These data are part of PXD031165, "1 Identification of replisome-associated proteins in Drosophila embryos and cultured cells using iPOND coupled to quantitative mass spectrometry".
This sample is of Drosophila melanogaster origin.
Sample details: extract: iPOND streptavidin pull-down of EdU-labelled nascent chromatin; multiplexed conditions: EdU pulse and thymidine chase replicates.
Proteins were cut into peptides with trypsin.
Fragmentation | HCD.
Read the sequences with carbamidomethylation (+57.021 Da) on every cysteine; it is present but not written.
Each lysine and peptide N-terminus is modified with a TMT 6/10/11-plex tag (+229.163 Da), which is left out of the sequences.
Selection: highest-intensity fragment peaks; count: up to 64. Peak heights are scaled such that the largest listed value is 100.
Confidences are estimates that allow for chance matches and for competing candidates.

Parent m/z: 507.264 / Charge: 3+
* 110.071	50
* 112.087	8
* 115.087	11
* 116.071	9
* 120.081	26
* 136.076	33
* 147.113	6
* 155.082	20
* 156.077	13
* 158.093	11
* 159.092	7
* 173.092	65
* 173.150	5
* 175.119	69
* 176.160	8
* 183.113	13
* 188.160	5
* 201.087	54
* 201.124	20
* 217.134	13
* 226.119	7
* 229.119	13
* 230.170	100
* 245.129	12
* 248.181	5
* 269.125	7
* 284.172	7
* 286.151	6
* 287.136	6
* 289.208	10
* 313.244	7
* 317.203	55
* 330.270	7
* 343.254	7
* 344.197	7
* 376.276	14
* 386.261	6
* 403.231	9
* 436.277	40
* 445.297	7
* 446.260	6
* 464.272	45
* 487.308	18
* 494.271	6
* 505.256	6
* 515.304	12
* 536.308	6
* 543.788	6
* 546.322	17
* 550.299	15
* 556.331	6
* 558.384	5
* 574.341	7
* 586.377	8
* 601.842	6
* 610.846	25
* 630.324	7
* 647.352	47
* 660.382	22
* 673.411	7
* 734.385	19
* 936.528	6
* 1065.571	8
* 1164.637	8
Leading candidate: LREEEEAMQR, 0.90
Modified residues: only the fixed ones
Theoretical neutral mass: 1518.7663 Da
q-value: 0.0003
Protein: Rab11 interacting protein, isoform A (Rip11, Q9VWS3)
Protein's organism: Drosophila melanogaster
Neutral mass: 1518.770 Da
Order taken from the database: R2-E6, M8-Q9
What each peak is: 112.087 [imm(R-NH3)], 158.093 [y1-NH3], 175.119 [y1], 230.170 [whole tag], 286.151 [y2-NH3], 343.254 [b1], 505.256 [y4], 543.788 [b7 2+]